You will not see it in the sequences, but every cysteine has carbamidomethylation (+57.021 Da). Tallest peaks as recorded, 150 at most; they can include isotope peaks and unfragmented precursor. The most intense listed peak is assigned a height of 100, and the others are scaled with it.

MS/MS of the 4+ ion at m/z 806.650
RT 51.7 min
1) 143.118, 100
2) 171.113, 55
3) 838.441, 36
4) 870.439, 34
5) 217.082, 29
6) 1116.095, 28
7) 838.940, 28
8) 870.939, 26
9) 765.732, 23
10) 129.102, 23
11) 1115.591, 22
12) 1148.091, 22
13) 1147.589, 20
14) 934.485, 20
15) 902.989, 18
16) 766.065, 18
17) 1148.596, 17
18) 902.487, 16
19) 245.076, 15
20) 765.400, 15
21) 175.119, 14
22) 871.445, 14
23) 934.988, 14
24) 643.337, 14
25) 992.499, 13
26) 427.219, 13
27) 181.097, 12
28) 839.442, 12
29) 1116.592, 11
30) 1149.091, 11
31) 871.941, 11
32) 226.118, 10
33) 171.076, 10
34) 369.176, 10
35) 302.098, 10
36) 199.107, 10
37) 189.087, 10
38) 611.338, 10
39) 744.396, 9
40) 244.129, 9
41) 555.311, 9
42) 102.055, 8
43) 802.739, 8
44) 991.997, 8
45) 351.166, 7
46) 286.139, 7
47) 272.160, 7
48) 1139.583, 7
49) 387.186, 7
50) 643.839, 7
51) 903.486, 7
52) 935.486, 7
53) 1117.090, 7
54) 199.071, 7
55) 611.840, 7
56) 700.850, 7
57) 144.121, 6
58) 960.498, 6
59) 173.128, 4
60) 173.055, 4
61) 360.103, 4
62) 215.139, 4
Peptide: GLTDEDGLEPTIDKPLEDSQPLEM(ox)VGPRR 0.90
Modifications: oxidation on M24
Molecular formula: C136H223N37O51S
Intensity explained: 92%
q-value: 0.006
Protein: Inter-alpha-trypsin inhibitor heavy chain H1 (Itih1, Q61702)
Protein's organism: Mus musculus
Neutral mass: 3222.571 Da
Order not fixed by the main ion series: G1-L2, E5-E9, P10-I12, P15-E17, S19-R28
Fragment assignments: {"102.055": "Imm-E", "143.118": "a2", "144.121": "a2 isotope", "171.113": "b2", "173.055": "DG internal", "175.119": "y1", "181.097": "PT-H2O internal", "189.087": "TD-CO internal", "199.071": "TD-H2O internal", "199.107": "PT internal", "215.139": "LT internal", "217.082": "TD internal", "226.118": "QP internal", "244.129": "DK internal", "245.076": "DE internal", "272.160": "b3", "286.139": "DGL internal", "302.098": "EDG internal", "360.103": "DED internal", "369.176": "b4-H2O", "387.186": "b4", "427.219": "PTID internal", "555.311": "PTIDK internal", "611.338": "y11-CH4SO++", "611.840": "y11-CH4SO++ isotope", "643.337": "y11++", "643.839": "y11++ isotope", "700.850": "y12++", "765.400": "y20+++", "765.732": "y20+++ isotope", "766.065": "y20+++ 2nd isotope", "838.441": "y15-CH4SO++", "838.940": "y15-CH4SO++ isotope", "839.442": "y15-CH4SO++ 2nd isotope", "870.439": "y15++", "870.939": "y15++ isotope", "871.445": "y15++ 2nd isotope", "871.941": "y15++ 3rd isotope", "902.487": "y16-CH4SO++", "902.989": "y16-CH4SO++ isotope", "903.486": "y16-CH4SO++ 2nd isotope", "934.485": "y16++", "934.988": "y16++ isotope", "935.486": "y16++ 2nd isotope", "991.997": "y17++", "992.499": "y17++ isotope", "1115.591": "y20-CH4SO++", "1116.095": "y20-CH4SO++ isotope", "1116.592": "y20-CH4SO++ 2nd isotope", "1117.090": "y20-CH4SO++ 3rd isotope", "1147.589": "y20++", "1148.091": "y20++ isotope", "1148.596": "y20++ 2nd isotope", "1149.091": "y20++ 3rd isotope"}

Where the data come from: Organism(s): Mus musculus. Conditions of this sample: strain: CD1; material: plasma; extract: heparin-bound fraction; health: normal pancreas. The peptides result from digestion with trypsin. Instrument used: Q Exactive.